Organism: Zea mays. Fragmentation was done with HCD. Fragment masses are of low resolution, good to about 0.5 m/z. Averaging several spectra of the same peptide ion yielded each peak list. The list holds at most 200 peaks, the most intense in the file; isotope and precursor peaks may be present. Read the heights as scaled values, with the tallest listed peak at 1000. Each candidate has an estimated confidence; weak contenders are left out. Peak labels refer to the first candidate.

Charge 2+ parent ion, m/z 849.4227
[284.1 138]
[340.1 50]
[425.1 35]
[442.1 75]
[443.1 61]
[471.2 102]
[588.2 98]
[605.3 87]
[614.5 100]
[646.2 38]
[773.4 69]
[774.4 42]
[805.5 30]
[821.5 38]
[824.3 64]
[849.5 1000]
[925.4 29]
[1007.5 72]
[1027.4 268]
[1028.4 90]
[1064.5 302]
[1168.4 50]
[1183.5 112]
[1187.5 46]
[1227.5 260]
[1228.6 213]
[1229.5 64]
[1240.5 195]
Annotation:
m/z 773.4: y7
m/z 1007.5: y9
m/z 1064.5: y10
m/z 1227.5: y11
m/z 614.5: y11++
m/z 471.2: b4
m/z 925.4: b8
m/z 605.3: y11-H2O++
m/z 774.4: y7 M+1
m/z 1228.6: y11 M+1
Interpretation: LEEVYGSFDAPSQKK (0.90)
Molecular formula: C76H116N18O26
Monoisotopic mass: 1696.8308 Da
Stretches of unproven order: L1-V4, S7-F8, D9-K15